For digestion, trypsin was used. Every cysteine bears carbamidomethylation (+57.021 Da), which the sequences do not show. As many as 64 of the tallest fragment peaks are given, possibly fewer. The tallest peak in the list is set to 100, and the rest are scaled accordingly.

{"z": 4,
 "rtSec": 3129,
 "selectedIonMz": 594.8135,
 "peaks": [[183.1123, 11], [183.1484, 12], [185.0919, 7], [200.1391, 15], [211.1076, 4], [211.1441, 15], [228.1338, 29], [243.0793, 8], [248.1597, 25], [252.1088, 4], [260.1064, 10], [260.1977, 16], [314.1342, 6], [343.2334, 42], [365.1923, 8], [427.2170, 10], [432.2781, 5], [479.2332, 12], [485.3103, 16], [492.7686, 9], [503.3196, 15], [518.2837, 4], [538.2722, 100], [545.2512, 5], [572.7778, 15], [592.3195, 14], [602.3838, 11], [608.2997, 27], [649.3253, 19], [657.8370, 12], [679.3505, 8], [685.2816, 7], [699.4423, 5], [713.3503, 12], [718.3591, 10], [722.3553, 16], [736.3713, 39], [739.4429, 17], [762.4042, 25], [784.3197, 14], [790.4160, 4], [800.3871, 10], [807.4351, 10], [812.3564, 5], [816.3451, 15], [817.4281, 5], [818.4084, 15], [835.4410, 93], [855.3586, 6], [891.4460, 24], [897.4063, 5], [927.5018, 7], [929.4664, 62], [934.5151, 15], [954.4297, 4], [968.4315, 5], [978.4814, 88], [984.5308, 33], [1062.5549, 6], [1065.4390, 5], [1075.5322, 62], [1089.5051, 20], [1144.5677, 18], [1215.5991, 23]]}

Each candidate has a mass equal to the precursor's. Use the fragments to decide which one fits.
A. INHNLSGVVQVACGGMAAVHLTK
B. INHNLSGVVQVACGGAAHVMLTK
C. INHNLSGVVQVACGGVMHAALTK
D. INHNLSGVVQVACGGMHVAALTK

D, INHNLSGVVQVACGGMHVAALTK. Looking at matched b and y ions, we get 19 for A, 18 for B, 20 for C and 22 for D.

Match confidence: 0.99
What each peak is:
835.44: b8+
343.23: y3-H2O+
736.37: b7+
984.53: y10+
228.13: b2+
608.30: y12++
248.16: y2+
762.40: y15-H2O++
1215.60: y12+
649.33: y13-NH3++
1144.57: y11+
739.44: y7+
485.31: y5-H2O+
934.52: b9+
818.41: b8-NH3+
200.14: a2+
503.32: y5+
572.78: y11++
592.32: b5+
657.84: y13++
479.23: b4+
713.35: y14-NH3++
602.38: y6+
718.36: b7-H2O+
492.77: y10++
365.19: b3+
679.35: b6+
927.50: y9+
1062.55: b10+
817.43: b8-H2O+
432.28: y4+
252.11: int. NH
211.11: b2-NH3+
Probable co-eluting peptide: IPSELMEEIK, 2+, precursor 594.81. Ions: b2+ 211.14, y2+ 260.20, b4+ 427.22, y4+ 518.28, b7+ 800.39, y7+ 891.45, y8+ 978.48, y9+ 1075.53